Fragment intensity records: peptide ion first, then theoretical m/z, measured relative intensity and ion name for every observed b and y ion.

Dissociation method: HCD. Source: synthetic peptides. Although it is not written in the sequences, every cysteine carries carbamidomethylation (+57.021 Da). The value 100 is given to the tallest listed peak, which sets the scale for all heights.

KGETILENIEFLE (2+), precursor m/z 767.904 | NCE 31
-----
148.060[38.99] "y1"
261.145[66.02] "y2"
315.166[3.00] "b3"
386.216[4.00] "b7 2+"
408.213[6.00] "y3"
416.214[3.00] "b4"
443.237[11.00] "b8 2+"
499.779[17.00] "b9 2+"
529.298[16.00] "b5"
537.255[4.00] "y4"
564.301[16.00] "b10 2+"
637.835[4.00] "b11 2+"
642.382[18.99] "b6"
771.425[18.01] "b7"
885.468[45.00] "b8"
998.552[34.01] "b9"
1127.594[100.00] "b10"
1274.663[73.00] "b11"
1387.747[6.00] "b12"
-----

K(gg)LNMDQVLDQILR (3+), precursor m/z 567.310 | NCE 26
-----
175.119[9.00] "y1"
265.176[2.00] "y4 2+"
288.203[13.00] "y2"
322.690[4.00] "y5 2+"
356.229[6.00] "b2"
358.673[12.00] "b5 2+"
379.232[22.00] "y6 2+"
401.287[12.00] "y3"
422.703[27.00] "b6 2+"
428.766[6.00] "y7 2+"
470.272[6.00] "b3"
472.237[20.00] "b7 2+"
492.795[2.00] "y8 2+"
528.779[6.00] "b8 2+"
529.346[23.00] "y4"
586.292[4.00] "b9 2+"
601.313[8.00] "b4"
644.373[93.99] "y5"
650.322[4.00] "b10 2+"
706.864[2.00] "b11 2+"
716.340[15.00] "b5"
757.457[100.00] "y6"
844.398[58.98] "b6"
856.525[18.01] "y7"
943.467[36.01] "b7"
984.584[2.00] "y8"
1056.551[2.00] "b8"
1299.636[1.00] "b10"
-----

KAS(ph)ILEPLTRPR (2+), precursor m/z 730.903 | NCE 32
-----
175.119[22.00] "y1"
200.139[30.00] "b2"
272.172[24.00] "y2"
370.232[16.00] "y6 2+"
428.273[7.00] "y3"
529.320[5.00] "y4"
547.838[33.01] "y9 2+"
739.457[100.00] "y6"
868.500[23.00] "y7"
981.584[27.00] "y8"
1094.668[18.01] "y9"
-----

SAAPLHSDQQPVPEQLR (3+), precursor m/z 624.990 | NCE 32
-----
159.076[21.00] "b2"
175.119[3.00] "y1"
230.114[7.00] "b3"
321.682[11.00] "y5 2+"
416.262[5.00] "y3"
454.217[3.00] "b9 2+"
518.246[6.00] "b10 2+"
545.304[3.00] "y4"
566.773[3.00] "b11 2+"
577.309[2.00] "b6"
642.357[100.00] "y5"
664.341[1.00] "b7"
717.360[3.00] "y12 2+"
741.425[4.00] "y6"
779.368[3.00] "b8"
822.429[3.00] "y14 2+"
838.478[40.99] "y7"
857.947[2.00] "y15 2+"
907.427[8.00] "b9"
1035.485[18.01] "b10"
1296.654[1.00] "y11"
-----

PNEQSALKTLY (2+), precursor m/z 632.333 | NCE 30
-----
182.081[39.99] "y1"
212.103[100.00] "b2"
295.165[37.99] "y2"
341.146[79.00] "b3"
396.213[10.00] "y3"
434.730[6.00] "b8 2+"
469.204[45.00] "b4"
485.254[70.02] "b9 2+"
524.308[47.00] "y4"
541.796[38.99] "b10 2+"
556.236[15.00] "b5"
627.273[24.00] "b6"
637.392[22.00] "y5"
708.429[14.00] "y6"
740.357[47.00] "b7"
795.461[29.00] "y7"
868.452[25.00] "b8"
923.520[14.00] "y8"
969.500[27.00] "b9"
1052.562[27.00] "y9"
1082.584[8.00] "b10"
1166.605[21.00] "y10"
-----

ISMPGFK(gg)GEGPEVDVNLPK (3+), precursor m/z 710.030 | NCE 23
-----
201.123[7.00] "b2"
244.166[3.00] "y2"
332.164[2.00] "b3"
505.779[6.00] "y9 2+"
534.290[5.00] "y10 2+"
570.361[2.00] "y5"
627.322[2.00] "y12 2+"
633.307[1.00] "b6"
685.388[4.00] "y6"
748.391[4.00] "y13 2+"
784.456[3.00] "y7"
821.925[3.00] "y14 2+"
850.436[3.00] "y15 2+"
875.444[2.00] "b7"
898.963[100.00] "y16 2+"
913.499[1.00] "y8"
942.962[2.00] "b17 2+"
964.483[13.00] "y17 2+"
1007.999[13.00] "y18 2+"
1010.552[2.00] "y9"
1061.508[2.00] "b9"
1067.573[2.00] "y10"
1118.530[2.00] "b10"
1253.637[1.00] "y12"
-----

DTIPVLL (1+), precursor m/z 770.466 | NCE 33
-----
132.102[2.00] "y1"
217.082[10.00] "b2"
245.186[56.98] "y2"
330.166[11.00] "b3"
344.254[5.00] "y3"
427.219[17.00] "b4"
441.307[100.00] "y4"
526.287[9.00] "b5"
554.391[3.00] "y5"
639.371[2.00] "b6"
-----

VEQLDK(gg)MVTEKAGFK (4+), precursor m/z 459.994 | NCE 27
-----
147.113[32.01] "y1"
229.118[68.02] "b2"
275.671[8.00] "y5 2+"
340.192[6.00] "y6 2+"
351.203[17.00] "y3"
357.177[50.98] "b3"
390.716[64.01] "y7 2+"
418.229[14.00] "y10 3+"
422.240[52.98] "y4"
440.250[70.02] "y8 2+"
456.571[12.00] "y11 3+"
470.261[9.00] "b4"
494.266[28.00] "y12 3+"
505.771[58.98] "y9 2+"
515.264[10.00] "b13 3+"
536.952[25.00] "y13 3+"
550.335[18.01] "y5"
579.966[27.00] "y14 3+"
585.288[12.00] "b5"
626.840[33.01] "y10 2+"
679.377[34.01] "y6"
684.353[77.98] "y11 2+"
740.895[68.02] "y12 2+"
780.425[100.00] "y7"
879.493[18.99] "y8"
1010.534[16.00] "y9"
-----

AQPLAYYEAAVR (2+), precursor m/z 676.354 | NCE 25
-----
175.119[1.00] "y1"
200.103[23.00] "b2"
297.156[1.00] "b3"
345.224[1.00] "y3"
410.240[2.00] "b4"
416.262[2.00] "y4"
481.277[3.00] "b5"
545.304[3.00] "y5"
576.806[100.00] "y10 2+"
644.340[2.00] "b6"
708.367[10.00] "y6"
871.431[14.00] "y7"
942.468[18.99] "y8"
1055.552[3.00] "y9"
1152.605[45.00] "y10"
-----

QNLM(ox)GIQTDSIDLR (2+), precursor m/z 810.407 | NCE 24
-----
175.119[5.00] "y1"
243.109[11.00] "b2"
288.203[23.00] "y2"
356.193[9.00] "b3"
403.230[12.00] "y3"
503.228[7.00] "b4"
516.314[3.00] "y4"
560.250[2.00] "b5"
603.346[10.00] "y5"
632.814[8.00] "y11 2+"
673.334[7.00] "b6"
689.356[10.00] "y12 2+"
718.373[9.00] "y6"
746.377[2.00] "y13 2+"
801.392[100.00] "b7"
819.421[21.00] "y7"
947.479[38.99] "y8"
1017.467[1.00] "b9"
1060.563[5.00] "y9"
1117.585[26.00] "y10"
1264.620[10.00] "y11"
1332.610[2.00] "b12"
1377.704[6.00] "y12"
-----

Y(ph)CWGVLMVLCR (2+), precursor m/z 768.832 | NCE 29
-----
175.119[43.99] "y1"
335.150[10.00] "y2"
404.068[38.99] "b2"
448.234[18.01] "y3"
547.302[15.00] "y4"
647.168[10.00] "b4"
678.343[49.00] "y5"
791.427[85.99] "y6"
859.321[10.00] "b6"
890.495[13.00] "y7"
947.516[100.00] "y8"
1133.596[77.00] "y9"
-----

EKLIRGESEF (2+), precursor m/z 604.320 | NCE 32
-----
166.086[50.98] "y1"
258.145[6.00] "b2"
295.129[2.00] "y2"
371.229[16.00] "b3"
382.161[3.00] "y3"
457.259[5.00] "b8 2+"
521.780[14.00] "b9 2+"
539.798[15.00] "y9 2+"
640.414[5.00] "b5"
724.326[22.00] "y6"
826.478[13.00] "b7"
837.410[46.00] "y7"
913.510[10.00] "b8"
950.494[100.00] "y8"
1042.553[29.00] "b9"
-----

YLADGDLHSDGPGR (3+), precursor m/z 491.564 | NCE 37
-----
175.119[7.00] "y1"
232.140[2.00] "y2"
277.155[10.00] "b2"
329.193[5.00] "y3"
363.170[34.01] "y7 2+"
386.215[100.00] "y4"
419.712[9.00] "y8 2+"
477.225[3.00] "y9 2+"
501.242[14.00] "y5"
505.736[12.00] "y10 2+"
563.250[10.00] "y11 2+"
588.274[66.99] "y6"
598.768[12.00] "y12 2+"
655.310[1.00] "y13 2+"
725.333[36.01] "y7"
838.417[7.00] "y8"
953.444[1.00] "y9"
1010.465[4.00] "y10"
1125.492[3.00] "y11"
-----

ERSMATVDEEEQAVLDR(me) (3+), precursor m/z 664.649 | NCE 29
-----
189.135[29.00] "y1"
286.151[3.00] "b2"
304.162[28.00] "y2"
338.658[3.00] "b6 2+"
358.208[5.00] "y6 2+"
417.246[75.98] "y3"
422.730[1.00] "y7 2+"
445.705[10.00] "b8 2+"
504.223[6.00] "b4"
510.227[10.00] "b9 2+"
516.314[87.99] "y4"
574.748[11.00] "b10 2+"
575.261[27.00] "b5"
587.351[100.00] "y5"
639.269[7.00] "b11 2+"
676.308[40.99] "b6"
703.299[7.00] "b12 2+"
715.410[64.01] "y6"
738.817[12.00] "b13 2+"
775.377[56.01] "b7"
844.452[41.99] "y7"
890.404[52.00] "b8"
973.495[16.00] "y8"
1019.446[36.01] "b9"
1102.537[6.00] "y9"
1148.489[33.01] "b10"
1217.564[10.00] "y10"
1277.531[16.00] "b11"
-----